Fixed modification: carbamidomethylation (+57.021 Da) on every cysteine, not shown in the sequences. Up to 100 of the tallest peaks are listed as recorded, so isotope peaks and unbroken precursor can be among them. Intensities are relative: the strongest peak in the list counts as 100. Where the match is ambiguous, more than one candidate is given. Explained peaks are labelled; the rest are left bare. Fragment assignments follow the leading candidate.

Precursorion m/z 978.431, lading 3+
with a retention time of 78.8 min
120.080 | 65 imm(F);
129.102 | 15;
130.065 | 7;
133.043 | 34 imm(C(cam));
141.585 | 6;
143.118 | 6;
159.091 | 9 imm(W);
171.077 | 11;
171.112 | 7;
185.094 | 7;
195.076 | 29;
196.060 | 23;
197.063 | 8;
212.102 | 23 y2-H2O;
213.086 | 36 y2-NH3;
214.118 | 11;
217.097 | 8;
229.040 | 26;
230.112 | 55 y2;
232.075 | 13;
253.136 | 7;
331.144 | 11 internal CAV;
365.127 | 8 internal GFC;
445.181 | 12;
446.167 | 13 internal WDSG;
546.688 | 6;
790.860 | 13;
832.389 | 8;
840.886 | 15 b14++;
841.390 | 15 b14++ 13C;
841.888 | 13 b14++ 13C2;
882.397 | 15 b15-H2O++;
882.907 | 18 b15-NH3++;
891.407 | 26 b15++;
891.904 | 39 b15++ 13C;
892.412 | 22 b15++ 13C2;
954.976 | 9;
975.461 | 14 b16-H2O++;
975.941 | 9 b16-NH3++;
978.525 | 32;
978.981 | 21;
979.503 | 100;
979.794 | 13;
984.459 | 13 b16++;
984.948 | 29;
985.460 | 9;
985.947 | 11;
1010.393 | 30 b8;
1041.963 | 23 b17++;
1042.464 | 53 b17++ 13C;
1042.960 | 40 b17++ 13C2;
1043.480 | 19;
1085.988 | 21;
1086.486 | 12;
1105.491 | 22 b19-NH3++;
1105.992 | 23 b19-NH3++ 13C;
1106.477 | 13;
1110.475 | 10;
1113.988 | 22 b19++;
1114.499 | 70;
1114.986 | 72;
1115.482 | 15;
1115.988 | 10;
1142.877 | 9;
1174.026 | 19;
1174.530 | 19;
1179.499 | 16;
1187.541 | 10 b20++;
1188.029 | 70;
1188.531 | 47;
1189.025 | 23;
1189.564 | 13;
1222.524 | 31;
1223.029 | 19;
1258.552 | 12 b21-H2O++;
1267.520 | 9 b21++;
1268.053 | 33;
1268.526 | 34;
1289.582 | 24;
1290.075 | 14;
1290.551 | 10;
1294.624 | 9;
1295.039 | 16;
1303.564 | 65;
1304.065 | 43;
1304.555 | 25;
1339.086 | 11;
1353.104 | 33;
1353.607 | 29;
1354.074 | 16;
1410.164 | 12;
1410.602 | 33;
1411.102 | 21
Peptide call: KADQCYEDVRVSQTTWDSGFCAVNP
Confidence: high, 90%
PTMs: only the fixed ones | Monoisotopic mass: 2932.2756 Da | Bond coverage: 9 of 24 | Organism: Homo sapiens

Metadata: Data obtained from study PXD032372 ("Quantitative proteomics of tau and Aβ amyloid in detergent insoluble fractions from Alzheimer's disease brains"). The sample material stems from Homo sapiens. The sample: material: frontal cortex; clinical group: Alzheimer's disease. Peptides were generated by digestion with Lys-N. Instrument: Orbitrap Eclipse; fragmentation: HCD.